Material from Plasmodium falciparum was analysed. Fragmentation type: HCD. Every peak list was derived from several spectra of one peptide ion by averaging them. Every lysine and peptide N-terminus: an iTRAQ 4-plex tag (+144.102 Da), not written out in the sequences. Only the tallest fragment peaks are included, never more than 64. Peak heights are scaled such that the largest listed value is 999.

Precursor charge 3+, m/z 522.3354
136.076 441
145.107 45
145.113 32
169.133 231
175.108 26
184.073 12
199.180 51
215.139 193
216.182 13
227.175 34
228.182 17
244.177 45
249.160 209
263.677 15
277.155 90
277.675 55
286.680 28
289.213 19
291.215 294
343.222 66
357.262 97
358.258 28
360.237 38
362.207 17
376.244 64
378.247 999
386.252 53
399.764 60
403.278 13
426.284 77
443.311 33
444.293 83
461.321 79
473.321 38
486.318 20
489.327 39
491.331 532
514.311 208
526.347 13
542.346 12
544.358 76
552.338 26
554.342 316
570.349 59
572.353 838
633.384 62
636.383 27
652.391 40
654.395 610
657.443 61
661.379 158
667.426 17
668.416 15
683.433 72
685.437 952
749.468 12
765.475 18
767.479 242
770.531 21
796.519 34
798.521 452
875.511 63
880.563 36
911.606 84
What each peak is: 291.22 [y1+] | 378.25 [y2+] | 491.33 [y3+] | 654.40 [y4+] | 767.48 [y5+] | 880.56 [y6+] | 244.18 [b1+] | 357.26 [b2+] | 444.29 [b3+] | 572.35 [b4+] | 685.44 [b5+] | 798.52 [b6+] | 911.61 [b7+] | 360.24 [y2-H2O+] | 473.32 [y3-H2O+] | 636.38 [y4-H2O+] | 749.47 [y5-H2O+] | 426.28 [b3-H2O+] | 554.34 [b4-H2O+] | 667.43 [b5-H2O+] | 668.42 [b5-NH3+] | 216.18 [a1+] | 544.36 [a4+] | 657.44 [a5+] | 770.53 [a6+] | 199.18 [internal-IL-CO] | 227.18 [internal-IL] | 249.16 [internal-IY-CO] | 277.16 [internal-IY] | 136.08 [immonium Y] | 145.11 [intact tag]
Shortlist:
* VLSQILIYLSK - almost certain
Formula: C69[13C]6H129N15[15N]2O18 | Bonds covered: 10 of 10 | Residues the ladder does not order: none